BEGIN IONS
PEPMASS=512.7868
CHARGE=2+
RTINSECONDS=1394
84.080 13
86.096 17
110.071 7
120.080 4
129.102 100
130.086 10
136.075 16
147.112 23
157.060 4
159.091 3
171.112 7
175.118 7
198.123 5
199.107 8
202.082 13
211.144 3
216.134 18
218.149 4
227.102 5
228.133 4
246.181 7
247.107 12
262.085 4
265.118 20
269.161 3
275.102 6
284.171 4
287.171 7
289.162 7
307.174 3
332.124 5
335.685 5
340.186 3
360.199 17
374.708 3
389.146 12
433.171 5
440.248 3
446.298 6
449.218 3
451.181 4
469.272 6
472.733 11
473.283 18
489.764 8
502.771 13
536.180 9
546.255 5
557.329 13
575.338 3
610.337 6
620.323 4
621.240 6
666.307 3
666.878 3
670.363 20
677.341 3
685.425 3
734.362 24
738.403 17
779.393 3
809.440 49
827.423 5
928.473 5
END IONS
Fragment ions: immonium K-NH3 84.080; immonium L/I 86.096; y1-H2O+ 129.102; y1-NH3+ 130.086; immonium Y 136.075; y1+ 147.112; b2-H2O+ 198.123; b2-NH3+ 199.107; b2+ 216.134; y2+ 246.181; b3-H2O+ 269.161; b3+ 287.171; y4+ 446.298; AYES internal 451.181; y8++ 469.272; y5-H2O+ 557.329; y5+ 575.338; b6+ 666.307; y6+ 738.403; b7+ 779.393; y7+ 809.440
Possible identities:
1. SKAYESIVK, firm
Elemental formula: C46H77N11O15
Calculated monoisotopic mass: 1023.5601 Da
Mass error: -1.0 ppm
Explained intensity: 51%
Bonds covered: 8 of 8
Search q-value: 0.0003
Organism: Prevotella intermedia
Neutral mass: 1023.559 Da
Likely interfering peptide: EYGGM[+15.9949]LANR [z=2] - y1+ 175.118; y2+ 289.162; y3+ 360.199; y4+ 473.283; y6+ 677.341; y7+ 734.362

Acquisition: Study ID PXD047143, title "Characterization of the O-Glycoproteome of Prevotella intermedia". The sample was taken from Prevotella intermedia ATCC 25611 = DSM 20706. Conditions of this sample: strain: ATCC 25611. The protease used was trypsin. Which instrument? Orbitrap Fusion Lumos.